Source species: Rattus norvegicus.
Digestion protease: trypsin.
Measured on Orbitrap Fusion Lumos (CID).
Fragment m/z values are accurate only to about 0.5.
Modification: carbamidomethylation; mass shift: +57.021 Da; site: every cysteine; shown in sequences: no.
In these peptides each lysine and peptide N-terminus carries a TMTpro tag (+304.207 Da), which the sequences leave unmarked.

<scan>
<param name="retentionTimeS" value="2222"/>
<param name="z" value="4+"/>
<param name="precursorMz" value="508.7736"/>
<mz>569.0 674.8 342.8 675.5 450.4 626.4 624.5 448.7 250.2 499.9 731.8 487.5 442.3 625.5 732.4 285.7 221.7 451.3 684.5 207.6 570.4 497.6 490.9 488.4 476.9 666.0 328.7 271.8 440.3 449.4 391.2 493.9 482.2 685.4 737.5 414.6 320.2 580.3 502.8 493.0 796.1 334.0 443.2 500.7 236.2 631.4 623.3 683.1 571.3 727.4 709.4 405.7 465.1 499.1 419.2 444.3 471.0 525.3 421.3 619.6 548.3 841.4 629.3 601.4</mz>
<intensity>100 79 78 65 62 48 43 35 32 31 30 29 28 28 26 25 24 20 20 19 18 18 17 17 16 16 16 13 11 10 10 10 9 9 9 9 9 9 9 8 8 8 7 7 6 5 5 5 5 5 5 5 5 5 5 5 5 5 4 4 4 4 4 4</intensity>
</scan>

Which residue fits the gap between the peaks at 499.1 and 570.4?
Difference 71.3, in line with alanine (A) (residue mass 71.0).

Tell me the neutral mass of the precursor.
2031.065 Da. Working: subtract the proton mass 1.00728 from the m/z, then multiply by 4.

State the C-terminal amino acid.
Lysine (K)

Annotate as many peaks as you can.
y3 +DGK at 623.3, y7++ at 569.0, y8++ +D at 626.4, y9++ +P at 674.8, y9+++ at 450.4, y10++ +N at 731.8, y12++ +GA at 796.1, b1 +H at 442.3, b1++ at 221.7, b2 +G at 499.1, b2++ at 250.2, b3 +A at 570.4, b3++ at 285.7, b4 +N at 684.5, b4++ at 342.8, b5++ +P at 391.2, b6++ +D at 448.7, b1 isotope at 443.2, b3 isotope at 571.3, b4 isotope at 685.4

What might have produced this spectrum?
HGANPDLRDEDGK
Estimated confidence: 99%